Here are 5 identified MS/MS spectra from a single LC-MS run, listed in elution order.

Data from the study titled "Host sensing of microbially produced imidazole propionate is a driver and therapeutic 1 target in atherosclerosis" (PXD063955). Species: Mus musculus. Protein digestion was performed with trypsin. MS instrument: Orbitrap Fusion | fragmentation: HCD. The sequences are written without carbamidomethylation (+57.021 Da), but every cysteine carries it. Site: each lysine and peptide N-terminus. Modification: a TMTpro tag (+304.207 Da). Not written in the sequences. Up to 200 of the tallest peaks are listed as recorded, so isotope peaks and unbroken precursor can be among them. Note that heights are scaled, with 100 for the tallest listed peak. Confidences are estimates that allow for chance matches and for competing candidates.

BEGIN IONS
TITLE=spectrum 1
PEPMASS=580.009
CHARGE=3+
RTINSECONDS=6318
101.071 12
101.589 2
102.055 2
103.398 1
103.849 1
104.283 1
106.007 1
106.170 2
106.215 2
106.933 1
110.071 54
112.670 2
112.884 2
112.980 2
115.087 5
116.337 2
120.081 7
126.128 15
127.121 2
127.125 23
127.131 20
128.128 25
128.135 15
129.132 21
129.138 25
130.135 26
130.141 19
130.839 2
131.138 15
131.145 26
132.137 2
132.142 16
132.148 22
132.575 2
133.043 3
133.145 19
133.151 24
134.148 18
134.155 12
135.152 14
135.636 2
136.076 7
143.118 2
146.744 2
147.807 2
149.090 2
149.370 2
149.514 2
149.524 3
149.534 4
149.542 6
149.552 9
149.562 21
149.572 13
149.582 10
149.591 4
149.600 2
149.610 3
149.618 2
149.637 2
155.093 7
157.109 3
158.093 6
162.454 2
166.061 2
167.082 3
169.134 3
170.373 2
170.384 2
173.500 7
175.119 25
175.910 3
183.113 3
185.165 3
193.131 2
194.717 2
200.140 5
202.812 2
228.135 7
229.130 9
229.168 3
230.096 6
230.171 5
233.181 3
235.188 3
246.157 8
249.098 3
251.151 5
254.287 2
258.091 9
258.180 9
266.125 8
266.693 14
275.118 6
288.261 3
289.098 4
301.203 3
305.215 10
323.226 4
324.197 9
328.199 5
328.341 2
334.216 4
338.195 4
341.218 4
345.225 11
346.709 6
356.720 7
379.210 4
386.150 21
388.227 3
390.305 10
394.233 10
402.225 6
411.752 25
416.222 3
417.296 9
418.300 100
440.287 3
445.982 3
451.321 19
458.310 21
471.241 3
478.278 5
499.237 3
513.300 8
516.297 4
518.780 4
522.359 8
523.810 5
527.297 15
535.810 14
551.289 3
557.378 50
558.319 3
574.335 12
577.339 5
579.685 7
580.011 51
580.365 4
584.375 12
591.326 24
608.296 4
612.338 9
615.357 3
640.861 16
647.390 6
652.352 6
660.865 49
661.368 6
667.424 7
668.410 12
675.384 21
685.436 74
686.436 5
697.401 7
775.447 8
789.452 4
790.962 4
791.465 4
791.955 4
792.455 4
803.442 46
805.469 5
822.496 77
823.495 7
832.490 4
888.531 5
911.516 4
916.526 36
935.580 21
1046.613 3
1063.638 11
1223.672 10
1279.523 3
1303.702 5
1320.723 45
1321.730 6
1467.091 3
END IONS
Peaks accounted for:
| m/z | ion |
|---|---|
| 175.12 | y(1) +R |
| 246.16 | y(2) +A |
| 345.23 | y(3) +V |
| 458.31 | y(4) +I |
| 557.38 | y(5) +V |
| 685.44 | y(6) +Q |
| 822.50 | y(7) +H |
| 411.75 | y(7)²⁺ |
| 935.58 | y(8) +L |
| 1063.64 | y(9) +Q |
| 1223.67 | y(10) +C |
| 612.34 | y(10)²⁺ |
| 1320.72 | y(11) +P |
| 660.87 | y(11)²⁺ |
| 418.30 | b(1) +L |
| 675.38 | b(3) +PC |
| 803.44 | b(4) +Q |
| 916.53 | b(5) +L |
| 527.30 | b(6)²⁺ +H |
| 591.33 | b(7)²⁺ +Q |
| 640.86 | b(8)²⁺ +V |
| 697.40 | b(9)²⁺ +I |
| 157.11 | y(1)-H2O |
| 158.09 | y(1)-NH3 |
| 229.13 | y(2)-NH3 |
| 328.20 | y(3)-NH3 |
| 668.41 | y(6)-NH3 |
| 805.47 | y(7)-NH3 |
| 1046.61 | y(9)-NH3 |
| 523.81 | y(9)-NH3²⁺ |
| 1303.70 | y(11)-NH3 |
| 652.35 | y(11)-NH3²⁺ |
| 518.78 | b(6)-NH3²⁺ |
| 390.31 | a(1) |
| 647.39 | a(3) |
| 775.45 | a(4) |
| 888.53 | a(5) |
| 574.34 | parent-NH3³⁺ |
| 580.01 | parent³⁺ |
| 200.14 | internal QV-CO |
| 228.14 | internal QV |
| 230.10 | internal PC-CO |
| 251.15 | internal LH |
| 258.09 | internal PC |
| 266.13 | internal HQ |
| 289.10 | internal CQ |
| 341.22 | internal QVI |
| 379.21 | internal QLH |
| 386.15 | internal PCQ |
| 440.29 | internal QVIV |
| 478.28 | internal LHQV |
| 499.24 | internal PCQL |
| 101.07 | immonium Q |
| 110.07 | immonium H |
| 133.04 | immonium C(cam) |
| 305.22 | whole tag |
| 126.13 | reporter ion |
| 127.12 | reporter ion |
| 127.13 | reporter ion |
| 127.13 | reporter ion |
| 128.13 | reporter ion |
| 128.14 | reporter ion |
| 129.13 | reporter ion |
| 129.14 | reporter ion |
| 130.14 | reporter ion |
| 130.14 | reporter ion |
| 131.14 | reporter ion |
| 131.15 | reporter ion |
| 132.14 | reporter ion |
| 132.14 | reporter ion |
| 132.15 | reporter ion |
| 133.15 | reporter ion |
| 133.15 | reporter ion |
| 134.15 | reporter ion |
| 134.16 | reporter ion |
| 135.15 | reporter ion |
| 661.37 | y(11)²⁺ iso1 |
| 686.44 | y(6) iso1 |
| 823.50 | y(7) iso1 |
| 1321.73 | y(11) iso1 |
Peptide call: LPCQLHQVIVAR
Confidence: near certain
Intensity explained: 76%
Bond coverage: 11 of 11
Protein match: Calpain-2 catalytic subunit (Capn2, O08529)
Protein's organism: Mus musculus

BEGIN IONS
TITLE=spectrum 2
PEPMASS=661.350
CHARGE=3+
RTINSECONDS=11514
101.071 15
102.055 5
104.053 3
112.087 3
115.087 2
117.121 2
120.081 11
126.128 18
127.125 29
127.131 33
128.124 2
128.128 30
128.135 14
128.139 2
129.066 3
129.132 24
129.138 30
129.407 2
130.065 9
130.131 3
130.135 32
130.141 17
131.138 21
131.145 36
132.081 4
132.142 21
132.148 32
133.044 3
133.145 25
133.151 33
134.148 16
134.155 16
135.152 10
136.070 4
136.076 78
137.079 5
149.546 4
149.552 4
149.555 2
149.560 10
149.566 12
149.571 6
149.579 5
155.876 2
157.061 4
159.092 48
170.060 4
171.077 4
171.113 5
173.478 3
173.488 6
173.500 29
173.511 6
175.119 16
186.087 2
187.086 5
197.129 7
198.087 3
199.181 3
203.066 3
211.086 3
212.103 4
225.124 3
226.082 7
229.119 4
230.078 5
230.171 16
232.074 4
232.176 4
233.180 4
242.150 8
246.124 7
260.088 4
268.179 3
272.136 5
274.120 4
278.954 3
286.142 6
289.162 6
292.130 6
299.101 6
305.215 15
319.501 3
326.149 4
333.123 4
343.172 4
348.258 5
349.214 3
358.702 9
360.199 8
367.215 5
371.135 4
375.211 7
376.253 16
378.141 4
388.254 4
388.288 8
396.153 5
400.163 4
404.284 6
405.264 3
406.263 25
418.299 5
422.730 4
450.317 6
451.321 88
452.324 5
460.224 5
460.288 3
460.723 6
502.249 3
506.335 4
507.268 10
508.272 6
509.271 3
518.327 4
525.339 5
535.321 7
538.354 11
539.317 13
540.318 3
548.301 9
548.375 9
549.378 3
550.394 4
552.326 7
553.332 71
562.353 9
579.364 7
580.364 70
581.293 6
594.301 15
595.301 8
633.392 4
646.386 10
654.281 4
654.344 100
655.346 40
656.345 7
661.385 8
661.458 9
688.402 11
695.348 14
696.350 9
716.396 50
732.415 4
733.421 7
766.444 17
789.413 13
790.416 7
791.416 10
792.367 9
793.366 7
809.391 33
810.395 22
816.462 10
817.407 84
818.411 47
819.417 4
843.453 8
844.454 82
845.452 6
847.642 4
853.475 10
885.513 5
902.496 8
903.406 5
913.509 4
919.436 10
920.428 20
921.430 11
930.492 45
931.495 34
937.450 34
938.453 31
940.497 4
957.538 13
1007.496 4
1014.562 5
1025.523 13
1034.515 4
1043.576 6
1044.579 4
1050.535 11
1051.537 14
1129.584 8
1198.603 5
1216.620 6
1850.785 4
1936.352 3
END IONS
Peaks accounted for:
| m/z | ion |
|---|---|
| 451.32 | y(1) +K |
| 580.36 | y(2) +E |
| 766.44 | y(3) +W |
| 853.48 | y(4) +S |
| 1025.52 | y(6) +GD |
| 406.26 | b(1) +T |
| 553.33 | b(2) +F |
| 716.40 | b(3) +Y |
| 844.45 | b(4) +Q |
| 957.54 | b(5) +I |
| 1014.56 | b(6) +G |
| 1129.58 | b(7) +D |
| 1216.62 | b(8) +S |
| 562.35 | y(2)-H2O |
| 375.21 | y(3)-NH3²⁺ |
| 535.32 | b(2)-H2O |
| 1198.60 | b(8)-H2O |
| 525.34 | a(2) |
| 688.40 | a(3) |
| 816.46 | a(4) |
| 171.11 | internal IG |
| 203.07 | internal DS |
| 242.15 | internal QI |
| 246.12 | internal SW-CO |
| 260.09 | internal GDS |
| 274.12 | internal SW |
| 286.14 | internal IGD |
| 292.13 | internal YQ |
| 101.07 | immonium Q |
| 102.06 | immonium E |
| 120.08 | immonium F |
| 136.08 | immonium Y |
| 159.09 | immonium W |
| 305.22 | whole tag |
| 126.13 | reporter ion |
| 127.13 | reporter ion |
| 127.13 | reporter ion |
| 128.12 | reporter ion |
| 128.13 | reporter ion |
| 128.14 | reporter ion |
| 128.14 | reporter ion |
| 129.13 | reporter ion |
| 129.14 | reporter ion |
| 130.13 | reporter ion |
| 130.14 | reporter ion |
| 130.14 | reporter ion |
| 131.14 | reporter ion |
| 131.15 | reporter ion |
| 132.14 | reporter ion |
| 132.15 | reporter ion |
| 133.15 | reporter ion |
| 133.15 | reporter ion |
| 134.15 | reporter ion |
| 134.16 | reporter ion |
| 135.15 | reporter ion |
| 137.08 | immonium Y iso1 |
| 452.32 | y(1) iso1 |
| 845.45 | b(4) iso1 |
Peptide call: TFYQIGDSWEK
Confidence: very likely
Intensity explained: 49%
Bond coverage: 10 of 10
Protein match: Fibronectin (Fn1, P11276)
Protein's organism: Mus musculus
Apparently also in the isolation window: AYDYLIQNTSFANR (3+, m/z 660.68): y(1) 175.12, y(2) 289.16, y(3) 360.20, y(4) 507.27, b(2) 539.32, y(5) 594.30, b(3) 654.34, y(6) 695.35, y(7) 809.39, b(4) 817.41, b(5) 930.49, y(8) 937.45, b(6) 1043.58, y(9) 1050.54

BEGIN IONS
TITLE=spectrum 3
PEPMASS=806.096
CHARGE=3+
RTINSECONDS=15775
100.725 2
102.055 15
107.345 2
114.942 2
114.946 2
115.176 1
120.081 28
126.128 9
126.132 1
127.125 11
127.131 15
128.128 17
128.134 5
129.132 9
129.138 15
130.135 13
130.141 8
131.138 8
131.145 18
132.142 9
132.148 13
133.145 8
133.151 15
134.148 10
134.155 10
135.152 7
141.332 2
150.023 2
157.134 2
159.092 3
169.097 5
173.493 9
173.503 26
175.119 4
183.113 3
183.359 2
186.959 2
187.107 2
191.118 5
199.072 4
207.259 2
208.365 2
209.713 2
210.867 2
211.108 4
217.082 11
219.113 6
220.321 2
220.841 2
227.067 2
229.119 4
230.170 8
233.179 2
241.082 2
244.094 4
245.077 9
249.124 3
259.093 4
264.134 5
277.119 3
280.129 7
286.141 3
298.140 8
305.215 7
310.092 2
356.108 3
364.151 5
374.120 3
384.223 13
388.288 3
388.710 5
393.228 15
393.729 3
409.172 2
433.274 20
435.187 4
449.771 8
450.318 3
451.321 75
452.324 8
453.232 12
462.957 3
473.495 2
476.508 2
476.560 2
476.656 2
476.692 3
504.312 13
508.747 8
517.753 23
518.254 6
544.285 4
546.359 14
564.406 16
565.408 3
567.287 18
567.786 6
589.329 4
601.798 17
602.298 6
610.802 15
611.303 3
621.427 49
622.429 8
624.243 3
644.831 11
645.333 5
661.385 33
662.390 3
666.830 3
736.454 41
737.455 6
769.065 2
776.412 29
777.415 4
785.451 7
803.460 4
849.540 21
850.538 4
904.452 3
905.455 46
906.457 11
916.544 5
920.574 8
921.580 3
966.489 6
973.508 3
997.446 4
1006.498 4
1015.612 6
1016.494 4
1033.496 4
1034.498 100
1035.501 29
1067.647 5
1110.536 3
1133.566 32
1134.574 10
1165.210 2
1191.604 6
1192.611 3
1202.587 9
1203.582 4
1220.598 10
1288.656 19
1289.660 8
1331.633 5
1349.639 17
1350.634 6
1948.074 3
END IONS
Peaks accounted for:
| m/z | ion |
|---|---|
| 451.32 | y(1) +K |
| 564.41 | y(2) +L |
| 621.43 | y(3) +G |
| 736.45 | y(4) +D |
| 849.54 | y(5) +L |
| 920.57 | y(6) +A |
| 1067.65 | y(7) +F |
| 433.27 | b(1) +Q |
| 546.36 | b(2) +L |
| 661.39 | b(3) +D |
| 776.41 | b(4) +D |
| 905.46 | b(5) +E |
| 1034.50 | b(6) +E |
| 1133.57 | b(7) +V |
| 1220.60 | b(8) +S |
| 1349.64 | b(9) +E |
| 1016.49 | b(6)-H2O |
| 1202.59 | b(8)-H2O |
| 1331.63 | b(9)-H2O |
| 1006.50 | a(6) |
| 1192.61 | a(8) |
| 169.10 | internal VS-H2O |
| 187.11 | internal VS |
| 191.12 | internal FA-CO |
| 199.07 | internal SE-H2O |
| 217.08 | internal SE |
| 219.11 | internal FA |
| 227.07 | internal DE-H2O |
| 229.12 | internal LD |
| 241.08 | internal EE-H2O |
| 245.08 | internal DE |
| 249.12 | internal EF-CO |
| 259.09 | internal EE |
| 277.12 | internal EF |
| 286.14 | internal LDG |
| 356.11 | internal DEE-H2O |
| 364.15 | internal SEF |
| 374.12 | internal DEE |
| 435.19 | internal SEFA |
| 102.06 | immonium E |
| 120.08 | immonium F |
| 305.22 | whole tag |
| 126.13 | reporter ion |
| 126.13 | reporter ion |
| 127.13 | reporter ion |
| 127.13 | reporter ion |
| 128.13 | reporter ion |
| 128.13 | reporter ion |
| 129.13 | reporter ion |
| 129.14 | reporter ion |
| 130.14 | reporter ion |
| 130.14 | reporter ion |
| 131.14 | reporter ion |
| 131.15 | reporter ion |
| 132.14 | reporter ion |
| 132.15 | reporter ion |
| 133.15 | reporter ion |
| 133.15 | reporter ion |
| 134.15 | reporter ion |
| 134.16 | reporter ion |
| 135.15 | reporter ion |
| 452.32 | y(1) iso1 |
| 565.41 | y(2) iso1 |
| 622.43 | y(3) iso1 |
| 662.39 | b(3) iso1 |
| 737.46 | y(4) iso1 |
| 777.42 | b(4) iso1 |
| 850.54 | y(5) iso1 |
| 906.46 | b(5) iso1 |
| 921.58 | y(6) iso1 |
| 1035.50 | b(6) iso1 |
| 1134.57 | b(7) iso1 |
| 1203.58 | b(8)-H2O iso1 |
| 1350.63 | b(9) iso1 |
Peptide call: QLDDEEVSEFALDGLK
Confidence: near certain
Intensity explained: 70%
Bond coverage: 15 of 15
Protein match: Stalled ribosome sensor GCN1 (Gcn1, E9PVA8)
Protein's organism: Mus musculus

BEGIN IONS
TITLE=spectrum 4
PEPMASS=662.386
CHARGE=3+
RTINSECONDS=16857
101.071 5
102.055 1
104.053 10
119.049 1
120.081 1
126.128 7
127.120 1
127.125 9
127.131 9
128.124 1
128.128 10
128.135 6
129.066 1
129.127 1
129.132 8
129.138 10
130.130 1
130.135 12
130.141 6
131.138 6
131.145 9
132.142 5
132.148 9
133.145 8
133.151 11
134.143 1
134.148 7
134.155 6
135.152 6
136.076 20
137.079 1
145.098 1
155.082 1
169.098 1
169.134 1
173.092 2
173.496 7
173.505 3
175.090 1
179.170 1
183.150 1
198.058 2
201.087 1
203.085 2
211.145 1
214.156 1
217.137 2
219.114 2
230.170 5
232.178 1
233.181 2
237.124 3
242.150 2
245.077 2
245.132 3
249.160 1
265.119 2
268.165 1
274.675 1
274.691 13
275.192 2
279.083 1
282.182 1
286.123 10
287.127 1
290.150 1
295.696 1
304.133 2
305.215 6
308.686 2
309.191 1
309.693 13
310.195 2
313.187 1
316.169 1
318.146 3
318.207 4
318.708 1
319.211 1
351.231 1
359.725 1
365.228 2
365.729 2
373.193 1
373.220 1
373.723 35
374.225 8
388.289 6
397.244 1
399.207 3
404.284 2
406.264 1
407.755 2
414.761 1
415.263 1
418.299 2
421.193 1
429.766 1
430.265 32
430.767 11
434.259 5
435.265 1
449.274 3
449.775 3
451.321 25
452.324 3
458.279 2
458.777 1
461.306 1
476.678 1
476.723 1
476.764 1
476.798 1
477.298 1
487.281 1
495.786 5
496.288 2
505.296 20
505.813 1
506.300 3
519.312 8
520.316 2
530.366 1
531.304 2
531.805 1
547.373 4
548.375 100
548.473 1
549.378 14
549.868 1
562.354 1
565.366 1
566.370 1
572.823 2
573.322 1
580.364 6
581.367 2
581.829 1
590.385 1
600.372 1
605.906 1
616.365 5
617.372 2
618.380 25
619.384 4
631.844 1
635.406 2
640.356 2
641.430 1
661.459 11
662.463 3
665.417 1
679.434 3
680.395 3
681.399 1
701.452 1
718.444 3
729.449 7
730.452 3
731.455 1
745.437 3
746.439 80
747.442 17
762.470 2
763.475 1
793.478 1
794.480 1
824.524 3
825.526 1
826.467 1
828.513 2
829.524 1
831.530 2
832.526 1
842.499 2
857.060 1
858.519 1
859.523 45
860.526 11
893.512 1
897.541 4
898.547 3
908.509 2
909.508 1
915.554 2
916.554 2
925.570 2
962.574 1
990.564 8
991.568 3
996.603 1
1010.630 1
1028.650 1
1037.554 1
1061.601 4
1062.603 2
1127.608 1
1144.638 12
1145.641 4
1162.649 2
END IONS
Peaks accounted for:
| m/z | ion |
|---|---|
| 451.32 | y(1) +K |
| 580.36 | y(2) +E |
| 679.43 | y(3) +V |
| 826.47 | y(4) +M(+15.99) |
| 404.28 | b(1) +V |
| 519.31 | b(2) +D |
| 616.37 | b(3) +P |
| 729.45 | b(4) +L |
| 828.51 | b(5) +V |
| 915.55 | b(6) +S |
| 562.35 | y(2)-H2O |
| 762.47 | y(4)-CH4SO |
| 893.51 | y(5)-CH4SO |
| 897.54 | b(6)-H2O |
| 1010.63 | b(7)-H2O |
| 701.45 | a(4) |
| 102.06 | immonium E |
| 104.05 | immonium M |
| 305.22 | whole tag |
| 126.13 | reporter ion |
| 127.12 | reporter ion |
| 127.13 | reporter ion |
| 127.13 | reporter ion |
| 128.12 | reporter ion |
| 128.13 | reporter ion |
| 128.14 | reporter ion |
| 129.13 | reporter ion |
| 129.13 | reporter ion |
| 129.14 | reporter ion |
| 130.13 | reporter ion |
| 130.14 | reporter ion |
| 130.14 | reporter ion |
| 131.14 | reporter ion |
| 131.15 | reporter ion |
| 132.14 | reporter ion |
| 132.15 | reporter ion |
| 133.15 | reporter ion |
| 133.15 | reporter ion |
| 134.14 | reporter ion |
| 134.15 | reporter ion |
| 134.16 | reporter ion |
| 135.15 | reporter ion |
| 452.32 | y(1) iso1 |
| 520.32 | b(2) iso1 |
| 581.37 | y(2) iso1 |
| 617.37 | b(3) iso1 |
| 730.45 | b(4) iso1 |
| 731.46 | b(4) iso2 |
| 763.48 | y(4)-CH4SO iso1 |
| 829.52 | b(5) iso1 |
| 898.55 | b(6)-H2O iso1 |
| 916.55 | b(6) iso1 |
Peptide call: VDPLVSLMM(+15.99)VEK
Confidence: very likely
Not ruled out: VDPLVSLM(+15.99)MVEK [long shot]
Intensity explained: 27%
Bond coverage: 10 of 11
Protein match: 26S proteasome regulatory subunit 8 (Psmc5, P62196)
Protein's organism: Mus musculus
Apparently also in the isolation window: EALQLMATYLPK (3+, m/z 662.72): b(2) 505.30, y(2) 548.38, b(3) 618.38, y(3) 661.46, b(4) 746.44, y(4) 824.52, b(5) 859.52, y(5) 925.57, b(6) 990.56, y(6) 996.60, b(7) 1061.60, b(8) 1162.65

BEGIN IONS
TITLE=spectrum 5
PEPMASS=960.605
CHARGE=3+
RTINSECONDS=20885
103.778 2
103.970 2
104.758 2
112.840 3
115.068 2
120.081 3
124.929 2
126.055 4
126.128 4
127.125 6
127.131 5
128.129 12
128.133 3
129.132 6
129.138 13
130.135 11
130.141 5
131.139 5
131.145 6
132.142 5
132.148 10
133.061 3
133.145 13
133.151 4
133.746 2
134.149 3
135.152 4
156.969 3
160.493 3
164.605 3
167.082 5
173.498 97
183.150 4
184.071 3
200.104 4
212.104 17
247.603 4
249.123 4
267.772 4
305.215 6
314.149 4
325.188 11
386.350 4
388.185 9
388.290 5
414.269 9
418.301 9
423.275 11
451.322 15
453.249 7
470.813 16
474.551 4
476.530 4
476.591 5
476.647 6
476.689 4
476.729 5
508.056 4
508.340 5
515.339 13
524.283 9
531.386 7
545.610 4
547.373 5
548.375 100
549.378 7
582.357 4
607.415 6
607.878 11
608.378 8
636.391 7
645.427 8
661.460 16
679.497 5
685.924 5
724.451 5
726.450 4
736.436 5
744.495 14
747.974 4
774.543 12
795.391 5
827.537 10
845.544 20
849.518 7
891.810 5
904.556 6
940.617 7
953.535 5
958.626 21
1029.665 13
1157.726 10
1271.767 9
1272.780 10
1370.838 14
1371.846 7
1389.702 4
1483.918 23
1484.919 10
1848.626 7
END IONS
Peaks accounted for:
| m/z | ion |
|---|---|
| 451.32 | y(1) +K |
| 548.38 | y(2) +P |
| 661.46 | y(3) +L |
| 774.54 | y(4) +L |
| 418.30 | b(1) +L |
| 531.39 | b(2) +L |
| 645.43 | b(4) +GG |
| 744.50 | b(5) +V |
| 845.54 | b(6) +T |
| 958.63 | b(7) +I |
| 1029.67 | b(8) +A |
| 1157.73 | b(9) +Q |
| 1271.77 | b(11) +GG |
| 1370.84 | b(12) +V |
| 1483.92 | b(13) +L |
| 827.54 | b(6)-H2O |
| 940.62 | b(7)-H2O |
| 200.10 | internal AQ |
| 212.10 | internal PN |
| 314.15 | internal AQGG |
| 325.19 | internal LPN |
| 453.25 | internal PNIQ |
| 524.28 | internal PNIQA |
| 305.22 | whole tag |
| 126.13 | reporter ion |
| 127.13 | reporter ion |
| 127.13 | reporter ion |
| 128.13 | reporter ion |
| 128.13 | reporter ion |
| 129.13 | reporter ion |
| 129.14 | reporter ion |
| 130.14 | reporter ion |
| 130.14 | reporter ion |
| 131.14 | reporter ion |
| 131.15 | reporter ion |
| 132.14 | reporter ion |
| 132.15 | reporter ion |
| 133.15 | reporter ion |
| 133.15 | reporter ion |
| 134.15 | reporter ion |
| 135.15 | reporter ion |
| 549.38 | y(2) iso1 |
| 1272.78 | b(11) iso1 |
| 1371.85 | b(12) iso1 |
| 1484.92 | b(13) iso1 |
Peptide call: LLGGVTIAQGGVLPNIQAVLLPK
Confidence: near certain
Intensity explained: 58%
Bond coverage: 15 of 22